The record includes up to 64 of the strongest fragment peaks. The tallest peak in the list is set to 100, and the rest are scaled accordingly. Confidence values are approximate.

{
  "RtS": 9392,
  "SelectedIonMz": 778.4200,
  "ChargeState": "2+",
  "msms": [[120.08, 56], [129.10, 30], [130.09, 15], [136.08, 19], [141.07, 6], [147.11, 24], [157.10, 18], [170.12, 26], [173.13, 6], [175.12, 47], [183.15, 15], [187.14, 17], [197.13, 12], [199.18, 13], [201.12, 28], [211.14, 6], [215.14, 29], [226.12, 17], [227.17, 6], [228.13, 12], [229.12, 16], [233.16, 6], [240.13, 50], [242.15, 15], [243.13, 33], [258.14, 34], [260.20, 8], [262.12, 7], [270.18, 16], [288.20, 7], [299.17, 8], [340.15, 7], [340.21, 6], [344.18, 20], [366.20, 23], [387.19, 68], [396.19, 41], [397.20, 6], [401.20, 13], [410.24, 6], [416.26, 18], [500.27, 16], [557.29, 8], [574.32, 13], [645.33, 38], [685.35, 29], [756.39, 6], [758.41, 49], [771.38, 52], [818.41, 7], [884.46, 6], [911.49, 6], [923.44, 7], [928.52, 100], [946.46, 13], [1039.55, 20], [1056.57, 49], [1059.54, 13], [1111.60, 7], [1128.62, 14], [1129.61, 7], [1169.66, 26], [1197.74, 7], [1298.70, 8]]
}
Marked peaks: 175.12 [y1 +R] | 416.26 [y3 +LQ] | 645.33 [y5 +ND] | 758.41 [y6 +I] | 928.52 [y8 +GL] | 1056.57 [y9 +Q] | 1169.66 [y10 +L] | 1298.70 [y11 +E] | 258.14 [b2 +[Carbamyl]-TL] | 387.19 [b3 +E] | 500.27 [b4 +L] | 685.35 [b6 +QG] | 911.49 [y8-NH3] | 1039.55 [y9-NH3] | 240.13 [b2-H2O] | 199.18 [int LI-CO] | 201.12 [int DL-CO] | 215.14 [int LE-CO] | 227.17 [int LI] | 228.13 [int IN] | 229.12 [int DL] | 242.15 [int LQ] | 243.13 [int LE] | 299.17 [int LQG]
ID: [Carbamyl]-TLELQGLINDLQR
How sure: 0.99
Elemental formula: C66H114N20O23
Monoisotopic mass: 1554.8366 Da
Explained intensity: 55%
From protein: Desmoplakin (DSP, P15924)
Species: Homo sapiens
Neutral mass: 1554.825 Da
Order taken from the database: T1-L2, N9-D10, L11-Q12

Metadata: The analysed material came from Homo sapiens. Sample details: run type: fraction series; strain: HEK293; material: cells; dose: 1 mg peptide; fraction: 01. The enzyme used for digestion was trypsin. The peptide ions were fragmented by HCD.